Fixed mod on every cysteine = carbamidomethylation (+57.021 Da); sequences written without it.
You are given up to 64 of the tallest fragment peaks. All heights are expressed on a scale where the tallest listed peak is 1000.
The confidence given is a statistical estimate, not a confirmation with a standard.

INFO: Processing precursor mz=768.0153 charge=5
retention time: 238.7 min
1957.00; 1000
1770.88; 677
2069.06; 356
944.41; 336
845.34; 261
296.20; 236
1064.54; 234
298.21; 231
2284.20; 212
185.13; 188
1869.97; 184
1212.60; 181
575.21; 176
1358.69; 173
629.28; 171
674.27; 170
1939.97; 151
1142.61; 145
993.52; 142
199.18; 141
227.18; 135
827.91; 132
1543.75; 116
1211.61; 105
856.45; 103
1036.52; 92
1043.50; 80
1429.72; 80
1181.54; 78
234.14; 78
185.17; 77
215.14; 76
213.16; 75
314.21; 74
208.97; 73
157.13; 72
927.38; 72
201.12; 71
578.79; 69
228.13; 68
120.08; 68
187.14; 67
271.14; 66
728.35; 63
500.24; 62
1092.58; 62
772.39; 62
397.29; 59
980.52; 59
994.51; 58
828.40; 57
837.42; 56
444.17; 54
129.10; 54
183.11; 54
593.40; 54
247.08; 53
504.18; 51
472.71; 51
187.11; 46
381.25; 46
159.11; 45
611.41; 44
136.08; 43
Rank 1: MDQEAVGNVVLLALVTLISVVQNAFFAHKVEHESK
Certainty: almost certain, 99%
PTMs: none; Molecular formula: C173H279N45O51S; Error: +1.5 ppm; Taxon: Mus musculus; Order taken from the database: M1-D2, Q3-E4, G7-N8, L11-V15, T16-I18, V21-Q22, H32-E33, S34-K35
Interpreted peaks: 234.14 -> y2 +SK; 500.24 -> y4 +HE; 629.28 -> y5 +E; 728.35 -> y6 +V; 856.45 -> y7 +K; 993.52 -> y8 +H; 1064.54 -> y9 +A; 1211.61 -> y10 +F; 1358.69 -> y11 +F; 1429.72 -> y12 +A; 1543.75 -> y13 +N; 772.39 -> y13 2+; 1770.88 -> y15 +VQ; 1869.97 -> y16 +V; 1957.00 -> y17 +S; 2284.20 -> y20 +TLI; 1142.61 -> y20 2+; 247.08 -> b2 +MD; 504.18 -> b4 +QE; 575.21 -> b5 +A; 674.27 -> b6 +V; 845.34 -> b8 +GN; 944.41 -> b9 +V; 1043.50 -> b10 +V; 129.10 -> y1-H2O; 827.91 -> y14-NH3 2+; 1939.97 -> y17-NH3; 927.38 -> b9-NH3; 157.13 -> internal LA-CO; 159.11 -> internal SV-CO; 183.11 -> internal VT-H2O; 185.13 -> internal LA; 185.17 -> internal VL-CO; 187.11 -> internal SV; 187.14 -> internal TL-CO; 199.18 -> internal LL-CO; 201.12 -> internal VT; 213.16 -> internal VL; 215.14 -> internal TL; 227.18 -> internal LL; 228.13 -> internal VQ; 271.14 -> internal VGN; 296.20 -> internal LVT-H2O; 298.21 -> internal LLA; 314.21 -> internal LVT; 444.17 -> internal DQEA; 120.08 -> imm. F

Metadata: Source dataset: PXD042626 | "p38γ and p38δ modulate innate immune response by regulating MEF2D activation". Derived from Mus musculus. Peritoneal macrophage lysate (0.5 mg) reduced with TCEP, alkylated with chloroacetamide, trypsin digested; TiO2 phosphopeptide enrichment, HLB desalting; nano reversed-phase LC 240-min gradient, Q Exactive, top-12 data-dependent HCD; PEAKS search. Proteolysis was carried out with trypsin. Spectrometer: Q Exactive HF.